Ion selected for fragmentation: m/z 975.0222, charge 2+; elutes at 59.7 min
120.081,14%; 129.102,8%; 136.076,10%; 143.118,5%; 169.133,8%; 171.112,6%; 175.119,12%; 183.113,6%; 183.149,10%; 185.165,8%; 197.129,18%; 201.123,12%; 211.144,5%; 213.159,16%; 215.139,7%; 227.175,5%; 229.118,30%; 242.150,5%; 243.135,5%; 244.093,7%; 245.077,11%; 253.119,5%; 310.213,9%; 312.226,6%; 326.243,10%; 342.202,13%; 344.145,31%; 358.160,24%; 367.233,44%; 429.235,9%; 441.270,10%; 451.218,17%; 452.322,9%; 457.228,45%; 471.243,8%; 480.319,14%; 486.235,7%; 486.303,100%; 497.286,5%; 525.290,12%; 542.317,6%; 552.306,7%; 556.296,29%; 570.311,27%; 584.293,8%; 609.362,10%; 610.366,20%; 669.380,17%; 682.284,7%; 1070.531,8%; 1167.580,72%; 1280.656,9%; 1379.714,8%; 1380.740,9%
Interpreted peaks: 486.30 (y4), 1167.58 (y10), 457.23 (b4), 344.15 (DEV internal), 229.12 (b2), 570.31 (b5), 358.16 (b3), 197.13 (TI-H2O internal), 669.38 (b6), 213.16 (VI internal), 342.20 (EVI internal), 201.12 (a2), 175.12 (y1), 245.08 (DE internal), 326.24 (IVL internal), 183.15 (LP-CO internal), 441.27 (EVIV internal), 429.24 (a4), 1280.66 (y11), 310.21 (VLP internal), 185.17 (VI-CO internal), 584.29 (y10²⁺), 1070.53 (y9), 682.28 (PPGEWD internal), 215.14 (TI internal), 552.31 (b5-H2O), 312.23 (VIV internal), 542.32 (a5), 211.14 (LP internal)
Candidate sequences:
1) LDEVIVLPPGEWDPTIR 0.99
Formula: C90H141N21O27; Error: -0.4 ppm; Explained intensity: 66%; Bond coverage: 9 of 16; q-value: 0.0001; Taxon: Mus musculus; Measured neutral mass: 1948.030 Da; Cleavage: one end was not made by the enzyme; Order taken from the database: L1-D2, P9-D13, P14-I16

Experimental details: Sample source (organism): Mus musculus. Sample details: material: kidney mitochondrial membranes; genotype: Ndufs4 knockout (-/-); health: Leigh syndrome model; time: age 4-5 weeks. Proteins were cut into peptides with trypsin. Run on Q Exactive HF, fragmented with HCD.